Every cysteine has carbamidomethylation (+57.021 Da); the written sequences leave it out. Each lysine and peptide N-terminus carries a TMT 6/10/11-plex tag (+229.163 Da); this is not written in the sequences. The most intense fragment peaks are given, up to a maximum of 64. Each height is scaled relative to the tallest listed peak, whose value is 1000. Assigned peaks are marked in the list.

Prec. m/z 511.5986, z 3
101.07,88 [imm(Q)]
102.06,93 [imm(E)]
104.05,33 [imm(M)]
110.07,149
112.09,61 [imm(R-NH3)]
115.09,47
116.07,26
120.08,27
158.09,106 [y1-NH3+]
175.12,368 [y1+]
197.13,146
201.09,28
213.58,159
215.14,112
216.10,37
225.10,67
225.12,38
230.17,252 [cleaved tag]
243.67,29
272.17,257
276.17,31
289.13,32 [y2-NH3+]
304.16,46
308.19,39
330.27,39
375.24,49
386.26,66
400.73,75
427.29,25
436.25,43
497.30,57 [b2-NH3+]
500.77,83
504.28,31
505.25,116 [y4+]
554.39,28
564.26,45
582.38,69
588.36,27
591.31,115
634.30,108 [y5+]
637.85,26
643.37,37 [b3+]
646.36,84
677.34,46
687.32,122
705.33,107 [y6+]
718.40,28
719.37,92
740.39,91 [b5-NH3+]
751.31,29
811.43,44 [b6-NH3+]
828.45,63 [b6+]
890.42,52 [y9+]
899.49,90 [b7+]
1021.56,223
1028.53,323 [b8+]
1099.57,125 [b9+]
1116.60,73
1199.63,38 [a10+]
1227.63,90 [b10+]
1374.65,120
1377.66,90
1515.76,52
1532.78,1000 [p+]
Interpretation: RQEGGAAEAQMR
Est. probability: 99%
Calculated mass: 1531.7728 Da; Explained intensity: 54%; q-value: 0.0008; Protein match: TNFAIP3-interacting protein 2 (TNIP2, Q8NFZ5); Protein's organism: Homo sapiens; Measured neutral mass: 1531.774 Da

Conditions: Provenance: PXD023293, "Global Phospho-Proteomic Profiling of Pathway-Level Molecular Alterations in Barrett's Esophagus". Material from Homo sapiens was analysed. The digestion used trypsin. The measurements were made on Q Exactive HF-X. Peaks come from MaxQuant's processed lists, in which most multiply charged fragments are given as 1+.